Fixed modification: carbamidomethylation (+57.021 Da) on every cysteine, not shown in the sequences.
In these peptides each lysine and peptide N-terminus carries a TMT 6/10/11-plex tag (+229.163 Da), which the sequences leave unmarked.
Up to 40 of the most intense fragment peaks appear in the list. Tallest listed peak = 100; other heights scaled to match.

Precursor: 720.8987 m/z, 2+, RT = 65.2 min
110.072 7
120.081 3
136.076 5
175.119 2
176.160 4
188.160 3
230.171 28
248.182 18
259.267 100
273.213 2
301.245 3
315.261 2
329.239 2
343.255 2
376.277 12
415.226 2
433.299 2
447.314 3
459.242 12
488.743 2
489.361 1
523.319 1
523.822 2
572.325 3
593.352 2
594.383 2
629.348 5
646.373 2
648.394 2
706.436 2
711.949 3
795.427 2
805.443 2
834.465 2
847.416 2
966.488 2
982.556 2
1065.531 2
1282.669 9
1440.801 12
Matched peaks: F immonium (120.081); tag ion (230.171); y(1) (376.277); y(2) (447.314); b(3) (459.242); b(4) (572.325); y(3) (594.383); b(5) (629.348); y(4)-NH3 (795.427); b(6) (847.416); y(6) (982.556); b(8) (1065.531); p (1440.801)
Top candidate: GGDLGW(diox)FAK, probability 0.90
Mods: dioxidation on W6
Chemical formula: C61[13C]8H103N13[15N]2O18
Mass error: +1.0 ppm
Cleavages seen: 6 of 8
Taxon: Bacillus subtilis
Precursor neutral mass: 1439.783 Da
Stretches of unproven order: G1-D3

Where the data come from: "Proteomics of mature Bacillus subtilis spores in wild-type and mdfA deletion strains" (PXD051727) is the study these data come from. Species of origin: Bacillus subtilis PY79. Experimental condition: strain: PY79; material: mature spores; extract: high pH reversed-phase peptide fraction; fraction: 6. Digestion enzyme: trypsin. Acquisition instrument: Orbitrap Fusion.